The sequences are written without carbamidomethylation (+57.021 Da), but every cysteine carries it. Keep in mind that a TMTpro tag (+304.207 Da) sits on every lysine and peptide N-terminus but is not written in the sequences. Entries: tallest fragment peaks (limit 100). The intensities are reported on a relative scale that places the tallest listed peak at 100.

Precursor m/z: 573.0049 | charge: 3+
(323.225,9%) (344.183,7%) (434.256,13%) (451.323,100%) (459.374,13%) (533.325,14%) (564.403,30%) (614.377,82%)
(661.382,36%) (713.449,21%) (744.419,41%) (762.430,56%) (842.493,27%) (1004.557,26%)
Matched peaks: 451.323 = y1, 614.377 = y2, 713.449 = y3, 842.493 = y4, 434.256 = b1, 533.325 = b2, 661.382 = b3, 762.430 = b4, 1004.557 = b6, 744.419 = b4-18, 344.183 = internal TIE
Sequence: EVQTIEVYK, probability 99%
PTMs: only the fixed ones; Elemental formula: C66[13C]14H131N13[15N]4O23; Calculated monoisotopic mass: 1715.9955 Da; Error: -1.5 ppm; Matched intensity: 89%; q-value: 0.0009; Species: Homo sapiens

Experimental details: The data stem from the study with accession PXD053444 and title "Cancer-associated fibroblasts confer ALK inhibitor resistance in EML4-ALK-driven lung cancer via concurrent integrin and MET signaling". The sample is from Homo sapiens. Urea lysis, reduction/alkylation, Lys-C digestion, TMTpro 16-plex labelling, pooling, high-pH reversed-phase fractionation into 24 concatenated fractions; nanoLC C18 120-min gradient, Q Exactive HF-X, top-20 DDA. Sample conditions: run type: fraction series; extract: whole proteome (no phospho-enrichment); tmt channels: vehicle (DMSO) or ALK inhibitor (AL1), monoculture or coculture with fibroblasts, 4 replicates each; fraction: 12.